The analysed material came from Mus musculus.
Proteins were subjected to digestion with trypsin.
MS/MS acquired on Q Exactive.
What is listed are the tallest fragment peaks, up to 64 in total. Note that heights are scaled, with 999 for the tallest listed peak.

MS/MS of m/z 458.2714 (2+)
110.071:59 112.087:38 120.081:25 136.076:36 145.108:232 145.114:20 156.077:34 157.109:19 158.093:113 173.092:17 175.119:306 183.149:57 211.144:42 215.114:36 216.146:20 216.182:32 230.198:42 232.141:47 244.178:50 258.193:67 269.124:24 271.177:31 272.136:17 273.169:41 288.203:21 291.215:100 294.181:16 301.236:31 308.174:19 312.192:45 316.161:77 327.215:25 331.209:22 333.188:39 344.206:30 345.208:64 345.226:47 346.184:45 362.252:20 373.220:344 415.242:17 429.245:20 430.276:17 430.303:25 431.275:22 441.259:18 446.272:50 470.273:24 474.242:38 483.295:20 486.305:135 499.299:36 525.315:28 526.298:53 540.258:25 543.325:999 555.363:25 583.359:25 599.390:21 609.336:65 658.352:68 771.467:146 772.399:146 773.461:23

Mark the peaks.
y1 (175.119), y2 (232.141), y3 (333.188), y4 (446.272), y5 (543.325), y6 (658.352), b1 (258.193), b2 (373.220), b3 (470.273), b4 (583.359), y1-18 (157.109), y1-17 (158.093), y2-17 (215.114), y3-17 (316.161), y4-17 (429.245), y5-18 (525.315), y5-17 (526.298), a1 (230.198), a2 (345.226), a4 (555.363), PI-28 internal (183.149), PI internal (211.144), PIT-18 internal (294.181), PIT internal (312.192), imm(R-17) (112.087), intact tag (145.108)

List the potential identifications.
  [+144.1021]-LDPITGR, probability 99%

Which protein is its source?
Heterogeneous nuclear ribonucleoprotein D0 (Hnrnpd, Q60668), residues 130 to 136.